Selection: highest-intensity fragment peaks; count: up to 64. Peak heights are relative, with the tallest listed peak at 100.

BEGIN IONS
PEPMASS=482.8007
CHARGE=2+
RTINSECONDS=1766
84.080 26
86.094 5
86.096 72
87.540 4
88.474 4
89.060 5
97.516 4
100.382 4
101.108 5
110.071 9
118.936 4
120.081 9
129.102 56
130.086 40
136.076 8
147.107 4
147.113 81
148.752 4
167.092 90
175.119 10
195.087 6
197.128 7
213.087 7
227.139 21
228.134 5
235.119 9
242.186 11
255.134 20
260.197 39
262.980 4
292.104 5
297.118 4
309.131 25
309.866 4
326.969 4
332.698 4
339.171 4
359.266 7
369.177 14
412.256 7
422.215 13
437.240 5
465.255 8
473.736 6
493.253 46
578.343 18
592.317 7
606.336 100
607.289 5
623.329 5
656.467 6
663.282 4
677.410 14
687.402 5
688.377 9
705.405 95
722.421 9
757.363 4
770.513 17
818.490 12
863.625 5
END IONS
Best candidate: H[+57.0215]NLALVLK (0.60) or [+57.0215]-HNLALVLK (0.30)
Ions assigned (best match):
147.113 y1
260.197 y2
359.266 y3
656.467 y6
770.513 y7
309.131 b2
422.215 b3
493.253 b4
606.336 b5
705.405 b6
818.490 b7
129.102 y1-H2O
130.086 y1-NH3
242.186 y2-H2O
292.104 b2-NH3
688.377 b6-NH3
167.092 a1
465.255 a4
578.343 a5
677.410 a6
228.134 int. NL
412.256 int. NLAL
84.080 Imm-K-NH3
86.096 Imm-L/I
101.108 Imm-K
110.071 Imm-H

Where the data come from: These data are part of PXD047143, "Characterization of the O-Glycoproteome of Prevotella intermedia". Sample origin: Prevotella intermedia ATCC 25611 = DSM 20706. Sample details: strain: ATCC 25611. Cleavage enzyme: trypsin. The mass spectrometer was Orbitrap Fusion Lumos.